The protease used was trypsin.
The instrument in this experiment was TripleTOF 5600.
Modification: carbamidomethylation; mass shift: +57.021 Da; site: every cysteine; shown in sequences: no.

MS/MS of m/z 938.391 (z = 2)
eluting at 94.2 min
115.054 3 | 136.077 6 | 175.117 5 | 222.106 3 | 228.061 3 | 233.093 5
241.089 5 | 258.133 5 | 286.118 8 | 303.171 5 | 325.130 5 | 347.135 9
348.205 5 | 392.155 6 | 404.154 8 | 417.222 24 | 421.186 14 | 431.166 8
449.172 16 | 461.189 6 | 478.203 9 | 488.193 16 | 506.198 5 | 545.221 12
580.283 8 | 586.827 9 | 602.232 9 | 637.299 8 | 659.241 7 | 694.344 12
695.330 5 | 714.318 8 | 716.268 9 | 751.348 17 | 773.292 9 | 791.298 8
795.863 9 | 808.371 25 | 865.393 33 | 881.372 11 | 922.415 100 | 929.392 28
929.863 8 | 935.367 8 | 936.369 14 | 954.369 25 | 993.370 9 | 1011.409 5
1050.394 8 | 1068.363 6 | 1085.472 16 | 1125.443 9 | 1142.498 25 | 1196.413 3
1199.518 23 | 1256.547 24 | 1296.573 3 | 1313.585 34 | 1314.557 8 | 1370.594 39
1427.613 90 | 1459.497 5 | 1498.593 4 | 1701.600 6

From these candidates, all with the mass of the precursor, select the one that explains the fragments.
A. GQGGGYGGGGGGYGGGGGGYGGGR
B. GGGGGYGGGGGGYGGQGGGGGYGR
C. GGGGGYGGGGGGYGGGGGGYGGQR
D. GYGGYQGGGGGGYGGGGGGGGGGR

C, sequence GGGGGYGGGGGGYGGGGGGYGGQR.

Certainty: 99%
Peak labels: 922.415: y11, 1427.613: y18, 1370.594: y17, 1313.585: y16, 865.393: y10, 929.392: parent-H2O 2+, 808.371: y9, 954.369: b13, 1142.498: y13, 1256.547: y15, 417.222: y4, 1199.518: y14, 751.348: y8, 1085.472: y12, 449.172: b6, 488.193: b7-H2O, 421.186: a6, 936.369: b13-H2O, 881.372: y22 2+, 773.292: b12-H2O, 602.232: b9-H2O, 716.268: b11-H2O, 993.370: b14-H2O, 1125.443: b16, 478.203: a7, 637.299: y6, 929.863: parent-NH3 2+, 286.118: b5, 431.166: b6-H2O, 580.283: y5, 714.318: y18 2+, 791.298: b12, 1050.394: b15-H2O, 659.241: b10-H2O, 136.077: Y immonium, 175.117: y1, 506.198: b7, 1011.409: b14, 1498.593: b21-H2O